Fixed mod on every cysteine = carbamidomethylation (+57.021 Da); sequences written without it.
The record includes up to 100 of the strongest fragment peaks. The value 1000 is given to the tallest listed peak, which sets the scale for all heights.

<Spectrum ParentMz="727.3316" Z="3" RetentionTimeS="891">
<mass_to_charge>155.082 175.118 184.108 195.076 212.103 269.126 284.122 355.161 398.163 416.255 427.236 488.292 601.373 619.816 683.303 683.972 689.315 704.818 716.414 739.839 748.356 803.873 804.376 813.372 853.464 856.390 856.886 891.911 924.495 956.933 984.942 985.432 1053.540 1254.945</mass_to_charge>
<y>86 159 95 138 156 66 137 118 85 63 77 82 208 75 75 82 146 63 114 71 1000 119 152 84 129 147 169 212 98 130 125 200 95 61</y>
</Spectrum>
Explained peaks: y1 +R = 175.118; y4 +ANK = 488.292; y5 +L = 601.373; y6 +D = 716.414; y7 +H = 853.464; y7²⁺ = 427.236; y8 +A = 924.495; y9 +E = 1053.540; y11²⁺ +GQ = 619.816; y13²⁺ +PC = 748.356; y15²⁺ +SE = 856.390; y16²⁺ +A = 891.911; y18²⁺ +GE = 984.942; y19³⁺ +P = 689.315; b2 +NP = 212.103; b3 +G = 269.126; b4 +E = 398.163; y13-NH3²⁺ = 739.839; y14-H2O²⁺ = 803.873; y14-NH3²⁺ = 804.376; b2-NH3 = 195.076; a2 = 184.108; PG internal = 155.082; PGE internal = 284.122; PGEA internal = 355.161; y15²⁺ isotope = 856.886
Hits:
1) NPGEASEPCGQEAHDLANKR (confident)
Chemical formula: C87H138N30O34S; Precursor mass error: +0.8 ppm; Share of listed intensity explained: 84%; Bond coverage: 14 of 19; Species: Aspergillus brasiliensis

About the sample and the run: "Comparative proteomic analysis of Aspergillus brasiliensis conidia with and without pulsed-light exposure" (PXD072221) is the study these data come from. The material is from Aspergillus brasiliensis CBS 101740. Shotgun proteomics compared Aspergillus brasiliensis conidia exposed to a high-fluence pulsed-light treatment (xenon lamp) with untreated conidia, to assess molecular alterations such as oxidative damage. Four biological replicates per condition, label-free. The sample: strain: CBS 101740; material: conidia; treatment: untreated control; dose: 0 J/cm2. Peptides were produced with trypsin as the protease. Measured on Q Exactive HF.